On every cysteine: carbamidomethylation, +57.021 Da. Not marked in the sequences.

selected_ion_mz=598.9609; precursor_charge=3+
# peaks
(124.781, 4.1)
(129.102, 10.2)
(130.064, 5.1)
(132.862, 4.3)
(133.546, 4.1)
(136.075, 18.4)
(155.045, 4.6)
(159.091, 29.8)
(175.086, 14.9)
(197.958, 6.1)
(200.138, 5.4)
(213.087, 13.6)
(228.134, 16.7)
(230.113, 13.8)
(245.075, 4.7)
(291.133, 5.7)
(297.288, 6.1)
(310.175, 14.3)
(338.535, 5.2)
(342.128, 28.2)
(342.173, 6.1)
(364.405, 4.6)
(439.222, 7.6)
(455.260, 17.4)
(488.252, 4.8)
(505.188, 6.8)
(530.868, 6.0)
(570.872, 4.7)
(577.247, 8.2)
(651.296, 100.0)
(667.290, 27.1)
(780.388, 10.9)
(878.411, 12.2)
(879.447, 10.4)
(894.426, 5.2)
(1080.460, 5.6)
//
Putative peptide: LGGLNPYW(ox)NIPDEYK - tentative, 55%; alternatively LGGLNP(ox)YWNIPDEYK - speculative, 10%; alternatively LGGLNPYWNIP(ox)DEYK - speculative, 5%
Observed mass: 1793.861 Da
Fragment ions (top candidate):
  651.296 y5
  159.091 immonium W
  342.128 internal PDE
  136.075 immonium Y
  455.260 b5
  228.134 b3
  310.175 y2
  213.087 internal PD
  129.102 y1-H2O
  439.222 y3
  505.188 internal PDEY
  200.138 a3
  488.252 internal LNPY
  245.075 internal DE

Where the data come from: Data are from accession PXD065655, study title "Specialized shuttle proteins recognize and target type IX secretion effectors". Material from Flavobacterium johnsoniae was analysed. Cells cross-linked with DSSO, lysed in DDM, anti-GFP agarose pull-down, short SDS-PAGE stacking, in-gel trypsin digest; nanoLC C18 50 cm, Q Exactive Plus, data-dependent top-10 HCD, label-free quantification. Recorded for this sample: strain: CJ1827 (streptomycin-resistant derivative of ATCC 17061); material: cell lysate; medium: Casitone Yeast Extract (CYE); extract: anti-GFP co-immunoprecipitation after DSSO cross-linking. Protein cleavage by trypsin. Recorded on Q Exactive Plus. The peak lists were processed by MaxQuant, which moves fragments of known charge to their 1+ m/z.